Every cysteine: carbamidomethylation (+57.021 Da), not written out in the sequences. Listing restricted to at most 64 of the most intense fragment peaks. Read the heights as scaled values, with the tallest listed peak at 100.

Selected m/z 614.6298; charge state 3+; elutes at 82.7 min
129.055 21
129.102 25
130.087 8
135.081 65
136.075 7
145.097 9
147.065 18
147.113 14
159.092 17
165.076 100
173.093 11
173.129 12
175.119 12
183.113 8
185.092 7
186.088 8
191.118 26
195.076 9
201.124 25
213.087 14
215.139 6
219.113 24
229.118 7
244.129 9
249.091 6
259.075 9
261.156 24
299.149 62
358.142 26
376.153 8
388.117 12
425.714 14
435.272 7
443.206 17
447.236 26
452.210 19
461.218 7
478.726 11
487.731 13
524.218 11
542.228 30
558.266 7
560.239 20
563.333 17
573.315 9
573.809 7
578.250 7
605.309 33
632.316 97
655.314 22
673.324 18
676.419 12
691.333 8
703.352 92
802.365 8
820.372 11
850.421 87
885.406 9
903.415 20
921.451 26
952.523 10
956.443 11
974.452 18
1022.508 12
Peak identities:
147.113: y1
261.156: y2
447.236: y3
632.316: y5
703.352: y6
850.421: y7
425.714: y7++
921.451: y8
1022.508: y9
229.118: b2
376.153: b3
578.250: b5
691.333: b6
820.372: b7
129.102: y1-H2O
130.087: y1-NH3
244.129: y2-NH3
558.266: y4-NH3
358.142: b3-H2O
560.239: b5-H2O
673.324: b6-H2O
802.365: b7-H2O
903.415: b8-H2O
974.452: b9-H2O
201.124: a2
145.097: int. TA-CO
173.093: int. TA
186.088: int. GQ
191.118: int. AF-CO
215.139: int. TL
219.113: int. AF
249.091: int. M(+15.99)T
443.206: int. AGQW
159.092: immonium W
Leading candidate: EVM(+15.99)TTLETAFAGQWNK
Posterior probability: 0.99
Competing matches: -
Modifications: oxidation on M3; Explained intensity: 56%; Cleavages seen: 12 of 15; Residues whose order the peaks leave open: E1-V2, G12-Q13

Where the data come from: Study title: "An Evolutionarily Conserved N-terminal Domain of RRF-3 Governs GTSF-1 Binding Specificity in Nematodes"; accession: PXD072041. The study covers Caenorhabditis briggsae and Pristionchus pacificus. Experimental condition: material: whole animals (gravid adults); genotype: wild type; treatment: IgG control (rabbit IgG); time: adult; extract: immunoprecipitation. The protease here was trypsin. Fragmentation: HCD; instrument: Q Exactive Plus.